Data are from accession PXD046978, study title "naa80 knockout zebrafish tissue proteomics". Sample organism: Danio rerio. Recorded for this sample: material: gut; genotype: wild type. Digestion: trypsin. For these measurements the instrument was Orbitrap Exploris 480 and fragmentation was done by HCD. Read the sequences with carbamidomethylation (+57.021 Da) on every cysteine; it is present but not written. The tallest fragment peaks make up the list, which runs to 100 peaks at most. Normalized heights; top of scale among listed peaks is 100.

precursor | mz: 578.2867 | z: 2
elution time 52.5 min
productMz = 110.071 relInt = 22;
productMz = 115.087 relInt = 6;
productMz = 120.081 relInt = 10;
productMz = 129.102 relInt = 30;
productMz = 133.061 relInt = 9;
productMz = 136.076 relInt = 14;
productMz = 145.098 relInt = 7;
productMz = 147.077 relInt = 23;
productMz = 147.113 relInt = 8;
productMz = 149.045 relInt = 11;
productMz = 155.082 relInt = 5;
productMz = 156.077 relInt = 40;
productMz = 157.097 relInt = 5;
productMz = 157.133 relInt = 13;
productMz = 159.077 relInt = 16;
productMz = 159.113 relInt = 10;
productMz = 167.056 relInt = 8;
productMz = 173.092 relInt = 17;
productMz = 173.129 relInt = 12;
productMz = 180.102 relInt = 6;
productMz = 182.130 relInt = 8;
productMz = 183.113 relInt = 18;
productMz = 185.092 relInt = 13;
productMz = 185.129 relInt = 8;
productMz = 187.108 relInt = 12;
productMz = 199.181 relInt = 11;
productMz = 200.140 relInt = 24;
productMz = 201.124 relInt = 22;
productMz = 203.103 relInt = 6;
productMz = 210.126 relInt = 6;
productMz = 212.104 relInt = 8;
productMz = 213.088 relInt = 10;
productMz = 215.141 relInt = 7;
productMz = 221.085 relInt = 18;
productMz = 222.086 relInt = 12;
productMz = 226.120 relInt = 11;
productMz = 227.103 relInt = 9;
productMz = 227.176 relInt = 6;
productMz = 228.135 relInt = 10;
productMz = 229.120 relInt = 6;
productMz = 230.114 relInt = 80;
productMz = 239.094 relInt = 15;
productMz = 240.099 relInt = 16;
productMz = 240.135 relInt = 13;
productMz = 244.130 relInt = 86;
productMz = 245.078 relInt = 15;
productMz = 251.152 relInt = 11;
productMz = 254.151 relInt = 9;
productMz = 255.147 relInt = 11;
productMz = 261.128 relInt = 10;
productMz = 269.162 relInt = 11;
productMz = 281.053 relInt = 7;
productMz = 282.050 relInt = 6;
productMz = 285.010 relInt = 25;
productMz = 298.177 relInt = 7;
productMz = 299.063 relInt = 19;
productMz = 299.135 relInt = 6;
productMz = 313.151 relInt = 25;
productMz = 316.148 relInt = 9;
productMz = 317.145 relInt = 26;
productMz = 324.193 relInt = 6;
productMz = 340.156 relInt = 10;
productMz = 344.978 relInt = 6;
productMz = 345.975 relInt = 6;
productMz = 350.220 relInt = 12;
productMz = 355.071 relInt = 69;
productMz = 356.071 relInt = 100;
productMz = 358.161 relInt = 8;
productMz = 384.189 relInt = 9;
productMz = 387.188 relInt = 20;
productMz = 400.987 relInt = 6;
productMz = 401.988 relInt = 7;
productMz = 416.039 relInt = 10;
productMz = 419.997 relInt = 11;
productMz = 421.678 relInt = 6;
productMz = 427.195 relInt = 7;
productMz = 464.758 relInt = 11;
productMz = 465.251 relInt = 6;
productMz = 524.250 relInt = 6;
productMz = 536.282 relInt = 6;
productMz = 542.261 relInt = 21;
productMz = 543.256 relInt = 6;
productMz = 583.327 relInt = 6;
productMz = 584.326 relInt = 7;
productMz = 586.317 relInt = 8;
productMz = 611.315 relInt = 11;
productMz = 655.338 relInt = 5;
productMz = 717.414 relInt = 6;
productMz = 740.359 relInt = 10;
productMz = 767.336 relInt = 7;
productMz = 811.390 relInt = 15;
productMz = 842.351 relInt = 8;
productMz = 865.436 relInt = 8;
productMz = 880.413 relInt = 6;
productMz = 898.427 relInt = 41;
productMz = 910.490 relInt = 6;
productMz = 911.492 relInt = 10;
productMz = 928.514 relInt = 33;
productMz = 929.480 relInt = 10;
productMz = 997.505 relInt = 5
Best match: ASVSAENIDHI (90%)
Elemental formula: C48H78N14O19 | Bond coverage: 7 of 10 | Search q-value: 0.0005 | Measured neutral mass: 1154.559 Da | Order not shown by the fragments: A1-S2, N7-I8, H10-I11
Annotated peaks: 110.071: Imm-H | 159.077: b2 | 240.135: b3-H2O | 251.152: y2-H2O | 269.162: y2 | 384.189: y3 | 611.315: y5 | 740.359: y6 | 811.390: y7 | 880.413: y8-H2O | 898.427: y8 | 997.505: y9